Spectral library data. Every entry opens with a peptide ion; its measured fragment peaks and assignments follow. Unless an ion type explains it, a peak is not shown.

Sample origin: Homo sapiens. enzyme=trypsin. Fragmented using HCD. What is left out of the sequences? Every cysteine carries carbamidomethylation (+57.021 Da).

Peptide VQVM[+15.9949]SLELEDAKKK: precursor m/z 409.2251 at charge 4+
102.055 22 Imm-E
129.102 100 y1-H2O
130.086 21 y1-NH3
147.113 23 y1
197.129 23 y5(3+)
200.140 14 a2
211.107 7 b2-NH3
228.134 35 b2
237.674 8 y4(2+)
257.197 11 y2-H2O
275.208 15 y2
327.203 14 b3
350.702 5 y6-H2O(2+)
471.768 11 y8-H2O(2+)
474.237 5 b4
474.340 9 y4
589.368 13 y5
718.410 17 y6
831.494 5 y7
Posterior probability: 99%

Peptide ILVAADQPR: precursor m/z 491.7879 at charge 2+
101.071 13 Imm-Q
112.087 5 Imm-R-NH3
143.118 11 internal VA-CO
158.093 9 y1-NH3
171.113 9 internal VA
175.119 38 y1
185.165 11 internal LV-CO
199.181 100 a2
213.160 5 internal LV
226.119 5 internal QP
227.176 68 b2
242.150 5 internal VAA
244.093 6 internal DQ
255.145 28 y2-NH3
272.172 17 y2
326.243 5 b3
357.176 5 internal VAAD
382.221 9 y3-H2O
383.205 7 y3-NH3
400.231 54 y3
515.256 12 y4
586.295 34 y5
657.332 77 y6
756.401 94 y7
869.490 14 y8
Posterior probability: 99%

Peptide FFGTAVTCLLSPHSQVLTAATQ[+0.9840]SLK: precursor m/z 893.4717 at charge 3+
267.148 100 a2
295.142 28 b2
352.162 12 b3
453.212 10 b4
692.870 36 y13(2+)
741.399 47 y14(2+)
784.924 13 y15(2+)
802.419 10 y8-H2O
820.436 15 y8
841.466 11 y16(2+)
897.991 13 y17(2+)
933.536 19 y9
978.015 26 y18(2+)
1028.544 96 y19(2+)
1078.073 66 y20(2+)
1113.580 36 y21(2+)
1183.617 12 y23-H2O(2+)
1192.635 53 y23(2+)
1247.663 16 y12
1568.823 29 y15
Posterior probability: 90%